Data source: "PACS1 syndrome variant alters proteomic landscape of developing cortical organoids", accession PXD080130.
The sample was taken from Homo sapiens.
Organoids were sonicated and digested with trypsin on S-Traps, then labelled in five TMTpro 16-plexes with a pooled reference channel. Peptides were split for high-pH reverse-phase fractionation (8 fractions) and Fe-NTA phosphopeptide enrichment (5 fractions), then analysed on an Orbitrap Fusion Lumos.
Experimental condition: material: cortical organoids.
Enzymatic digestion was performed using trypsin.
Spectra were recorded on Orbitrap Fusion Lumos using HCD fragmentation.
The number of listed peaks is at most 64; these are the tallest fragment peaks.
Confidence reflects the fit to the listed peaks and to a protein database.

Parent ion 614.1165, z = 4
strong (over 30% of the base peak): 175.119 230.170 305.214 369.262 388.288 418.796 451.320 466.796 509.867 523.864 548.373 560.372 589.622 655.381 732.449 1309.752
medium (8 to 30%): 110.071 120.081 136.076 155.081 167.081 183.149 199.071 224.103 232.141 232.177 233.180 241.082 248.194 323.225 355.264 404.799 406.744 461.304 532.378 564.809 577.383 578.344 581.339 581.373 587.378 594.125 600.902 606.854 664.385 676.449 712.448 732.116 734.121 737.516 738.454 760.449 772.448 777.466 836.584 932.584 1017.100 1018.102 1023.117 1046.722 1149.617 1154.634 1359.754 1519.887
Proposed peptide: [TMTpro]-K[TMTpro]VPLPGPGS[Phospho]PEVK[TMTpro]R
Est. probability: 0.99
Competing matches: n/a
Mods: a TMTpro tag on the N-terminus, a TMTpro tag on K1, phosphorylation on S9 and a TMTpro tag on K13
Calculated monoisotopic mass: 2452.4389 Da
Precursor error: -0.8 ppm
Matched intensity: 47%
Source protein: Caskin-1 (CASKIN1, Q8WXD9)
Protein's organism: Homo sapiens
Peak identities: {"155.081": "internal PG", "175.119": "y1", "305.214": "intact tag", "369.262": "b1++", "418.796": "b2++", "466.796": "y5++", "523.864": "b4++", "532.378": "internal VK[TMTpro]", "578.344": "y8-H3PO4++", "589.622": "parent-H3PO4++++", "600.902": "b6++", "606.854": "y9-H3PO4++", "655.381": "y10-H3PO4++", "712.448": "b9-H3PO4++", "737.516": "b1", "760.449": "b13+++", "836.584": "b2", "932.584": "y5", "1046.722": "b4", "1309.752": "y10-H3PO4", "1519.887": "y12-H3PO4"}